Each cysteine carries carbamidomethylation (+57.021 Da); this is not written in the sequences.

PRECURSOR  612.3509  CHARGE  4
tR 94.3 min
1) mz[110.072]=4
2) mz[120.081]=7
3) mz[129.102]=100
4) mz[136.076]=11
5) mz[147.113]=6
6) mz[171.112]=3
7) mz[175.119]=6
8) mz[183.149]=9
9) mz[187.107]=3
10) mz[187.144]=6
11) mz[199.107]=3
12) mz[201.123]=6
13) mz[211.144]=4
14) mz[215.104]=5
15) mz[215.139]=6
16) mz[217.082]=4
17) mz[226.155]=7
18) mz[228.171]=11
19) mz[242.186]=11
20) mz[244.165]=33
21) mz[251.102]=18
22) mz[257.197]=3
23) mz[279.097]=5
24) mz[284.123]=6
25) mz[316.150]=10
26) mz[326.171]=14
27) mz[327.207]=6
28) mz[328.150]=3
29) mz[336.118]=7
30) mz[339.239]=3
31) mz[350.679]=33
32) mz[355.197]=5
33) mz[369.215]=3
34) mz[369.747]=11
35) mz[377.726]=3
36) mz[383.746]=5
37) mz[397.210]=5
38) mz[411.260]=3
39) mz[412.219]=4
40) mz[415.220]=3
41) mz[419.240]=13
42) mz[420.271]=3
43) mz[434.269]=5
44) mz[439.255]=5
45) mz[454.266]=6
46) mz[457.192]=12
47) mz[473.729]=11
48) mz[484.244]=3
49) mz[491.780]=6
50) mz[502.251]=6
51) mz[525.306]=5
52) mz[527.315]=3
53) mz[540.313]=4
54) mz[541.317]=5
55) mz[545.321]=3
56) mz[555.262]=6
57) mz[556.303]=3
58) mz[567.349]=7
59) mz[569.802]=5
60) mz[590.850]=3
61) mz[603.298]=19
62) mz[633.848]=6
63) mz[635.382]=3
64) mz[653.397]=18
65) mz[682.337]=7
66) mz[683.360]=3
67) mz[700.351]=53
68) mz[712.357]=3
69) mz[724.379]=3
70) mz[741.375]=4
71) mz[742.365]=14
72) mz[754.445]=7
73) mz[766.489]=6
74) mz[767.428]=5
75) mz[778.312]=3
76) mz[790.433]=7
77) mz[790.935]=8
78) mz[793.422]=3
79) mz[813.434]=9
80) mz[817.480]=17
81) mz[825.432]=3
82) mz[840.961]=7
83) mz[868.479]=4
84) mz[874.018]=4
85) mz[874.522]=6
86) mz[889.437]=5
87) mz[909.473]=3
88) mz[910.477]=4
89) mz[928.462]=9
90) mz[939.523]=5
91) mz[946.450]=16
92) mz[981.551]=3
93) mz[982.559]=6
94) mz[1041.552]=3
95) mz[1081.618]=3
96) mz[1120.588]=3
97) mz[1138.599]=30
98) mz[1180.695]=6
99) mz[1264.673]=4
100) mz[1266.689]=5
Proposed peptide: LKKPADITDVVKPIDLPTEEPK
Estimated confidence: confident
Modifications: none
Precursor error: +0.6 ppm
Share of listed intensity explained: 73%
Residues the ladder does not order: L1-K2, K3-D6
Labelled peaks: 129.102 y1-H2O, 147.113 y1, 171.112 internal PT-CO, 183.149 internal PI-CO, 187.107 y3 2+, 187.144 internal IT-CO, 199.107 internal PT, 211.144 internal PI, 215.104 internal DV, 215.139 internal IT, 217.082 internal TD, 226.155 y2-H2O, 228.171 internal VK, 242.186 b2, 244.165 y2, 257.197 internal KK, 284.123 internal PAD, 316.150 internal TDV, 326.171 internal PID, 327.207 b6 2+, 328.150 internal PTE, 339.239 internal KPI, 350.679 y6 2+, 355.197 y3-H2O, 383.746 b7 2+, 397.210 internal PADI, 412.219 internal KPAD, 415.220 internal TDVV, 434.269 b8 2+, 439.255 internal PIDL, 454.266 internal KPID, 457.192 internal PTEE, 484.244 y4-H2O, 491.780 b9 2+, 502.251 y4, 541.317 b10 2+, 545.321 b15 3+, 569.802 y10 2+, 590.850 b11 2+, 603.298 y5, 633.848 y11 2+, 635.382 b6-H2O, 653.397 b6, 682.337 y6-H2O, 700.351 y6, 766.489 b7, 767.428 b21 3+, 790.433 y14 2+, 790.935 y14 2+ iso1, 813.434 y7, 817.480 b15 2+, 840.961 y15 2+, 874.018 b16 2+, 874.522 b16 2+ iso1, 928.462 y8, 982.559 b9, 1041.552 y9, 1081.618 b10, 1120.588 y10-H2O, 1138.599 y10, 1180.695 b11, 1266.689 y11

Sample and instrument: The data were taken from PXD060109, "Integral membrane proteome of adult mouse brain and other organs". This one is from Mus musculus. Conditions of this sample: genotype: wild type; material: kidney; extract: integral membrane fraction (carbonate-extracted); time: adult. The protease used was trypsin.